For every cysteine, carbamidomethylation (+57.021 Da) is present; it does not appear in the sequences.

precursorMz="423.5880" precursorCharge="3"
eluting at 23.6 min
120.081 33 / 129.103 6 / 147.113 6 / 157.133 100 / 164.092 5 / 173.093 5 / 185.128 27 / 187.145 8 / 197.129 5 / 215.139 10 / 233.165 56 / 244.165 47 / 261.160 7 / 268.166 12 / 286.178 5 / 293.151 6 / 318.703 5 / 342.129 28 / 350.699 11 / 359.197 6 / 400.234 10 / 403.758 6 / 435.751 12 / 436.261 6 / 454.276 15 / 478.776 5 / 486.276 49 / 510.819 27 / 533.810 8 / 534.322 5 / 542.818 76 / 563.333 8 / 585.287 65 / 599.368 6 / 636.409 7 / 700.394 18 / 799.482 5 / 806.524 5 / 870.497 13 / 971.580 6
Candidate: AILTAVHM[+15.9949]IRK (prob. 99%)
Modifications: oxidation on M8; Formula: C56H101N17O14S; Theoretical neutral mass: 1267.7435 Da; Cleavages seen: 7 of 10; Organism: Homo sapiens; Measured neutral mass: 1267.742 Da
Fragment assignments: {"147.113": "y1", "563.333": "y4", "700.394": "y5", "350.699": "y5(2+)", "400.234": "y6(2+)", "870.497": "y7", "435.751": "y7(2+)", "486.276": "y8(2+)", "542.818": "y9(2+)", "185.128": "b2", "129.103": "y1-H2O", "318.703": "y5-CH4SO(2+)", "454.276": "y8-CH4SO(2+)", "510.819": "y9-CH4SO(2+)", "533.810": "y9-H2O(2+)", "157.133": "a2", "173.093": "internal TA", "187.145": "internal LT-CO", "197.129": "internal LT-H2O", "215.139": "internal LT", "268.166": "internal LTA-H2O", "286.178": "internal LTA"}

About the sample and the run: organism=Homo sapiens. Protease used: trypsin. Precursors were fragmented using HCD.